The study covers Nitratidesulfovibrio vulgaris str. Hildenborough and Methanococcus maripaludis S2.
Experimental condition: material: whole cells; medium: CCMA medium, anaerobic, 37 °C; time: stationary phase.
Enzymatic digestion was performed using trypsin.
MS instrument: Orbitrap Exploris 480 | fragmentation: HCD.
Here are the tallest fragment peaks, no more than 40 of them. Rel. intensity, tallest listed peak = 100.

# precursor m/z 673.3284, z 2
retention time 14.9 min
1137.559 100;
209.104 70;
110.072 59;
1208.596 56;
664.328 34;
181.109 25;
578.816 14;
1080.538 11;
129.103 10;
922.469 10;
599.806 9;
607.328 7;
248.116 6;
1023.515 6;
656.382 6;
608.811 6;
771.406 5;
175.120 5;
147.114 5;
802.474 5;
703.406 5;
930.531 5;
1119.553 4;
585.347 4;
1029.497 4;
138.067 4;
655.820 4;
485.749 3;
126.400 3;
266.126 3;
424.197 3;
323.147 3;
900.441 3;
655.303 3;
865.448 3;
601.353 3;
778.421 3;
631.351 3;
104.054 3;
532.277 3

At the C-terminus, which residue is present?
Glutamate [E].

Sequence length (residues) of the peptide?
Number of residues: 13.

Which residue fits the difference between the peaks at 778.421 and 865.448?
The observed gap, 87.027, agrees with the residue mass of serine (S), 87.032.

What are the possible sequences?
HAGGTGSFVRVEE 90%

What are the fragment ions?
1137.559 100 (y11);
209.104 70 (b2);
110.072 59 (imm H);
1208.596 56 (y12);
664.328 34 (precursor-H2O 2+);
181.109 25 (a2);
578.816 14 (unassigned);
1080.538 11 (y10);
129.103 10 (unassigned);
922.469 10 (y8);
599.806 9 (b12 2+);
607.328 7 (unassigned);
248.116 6 (b3-H2O);
1023.515 6 (y9);
656.382 6 (unassigned);
608.811 6 (unassigned);
771.406 5 (unassigned);
175.120 5 (unassigned);
147.114 5 (unassigned);
802.474 5 (unassigned);
703.406 5 (unassigned);
930.531 5 (unassigned);
1119.553 4 (y11-H2O);
585.347 4 (unassigned);
1029.497 4 (unassigned);
138.067 4 (unassigned);
655.820 4 (unassigned);
485.749 3 (b10 2+);
126.400 3 (unassigned);
266.126 3 (b3);
424.197 3 (b5);
323.147 3 (b4);
900.441 3 (unassigned);
655.303 3 (unassigned);
865.448 3 (y7);
601.353 3 (unassigned);
778.421 3 (y6);
631.351 3 (y5);
104.054 3 (unassigned);
532.277 3 (y4)

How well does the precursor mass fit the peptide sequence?
Calc. m/z 673.3284, error 0.0 ppm.

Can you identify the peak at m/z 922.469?
The ion at m/z 922.469 is y8, corresponding to the last 8 residues (GSFVRVEE), charge 1+.

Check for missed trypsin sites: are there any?
1 in total, after R10.

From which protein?
Translation initiation factor 2 subunit alpha (aIF2 alpha, Q6LWK2, Methanococcus maripaludis), residues 253 to 265.